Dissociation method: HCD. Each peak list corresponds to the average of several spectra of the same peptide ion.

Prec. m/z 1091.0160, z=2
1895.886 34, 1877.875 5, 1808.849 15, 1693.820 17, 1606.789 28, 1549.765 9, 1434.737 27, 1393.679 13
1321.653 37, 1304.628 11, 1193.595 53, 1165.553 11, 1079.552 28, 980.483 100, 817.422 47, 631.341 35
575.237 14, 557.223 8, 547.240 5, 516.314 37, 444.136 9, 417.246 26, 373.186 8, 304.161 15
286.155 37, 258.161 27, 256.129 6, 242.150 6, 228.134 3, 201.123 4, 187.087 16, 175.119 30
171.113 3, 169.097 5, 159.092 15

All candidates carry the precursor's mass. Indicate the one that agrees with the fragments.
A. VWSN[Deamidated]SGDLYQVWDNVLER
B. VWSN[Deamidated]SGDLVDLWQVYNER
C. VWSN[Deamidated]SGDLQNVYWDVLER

VWSN[Deamidated]SGDLQNVYWDVLER, listed as C. Ion matches (b and y): 15 for A, 13 for B and 19 for C.

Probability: 99%
Matched peaks: 159.092 imm W, 175.119 y1, 242.150 internal LQ, 258.161 a2, 286.155 b2, 304.161 y2, 373.186 b3, 417.246 y3, 516.314 y4, 631.341 y5, 817.422 y6, 980.483 y7, 1079.552 y8, 1193.595 y9, 1304.628 y10-NH3, 1321.653 y10, 1434.737 y11, 1549.765 y12, 1606.789 y13, 1693.820 y14, 1808.849 y15, 1877.875 b16, 1895.886 y16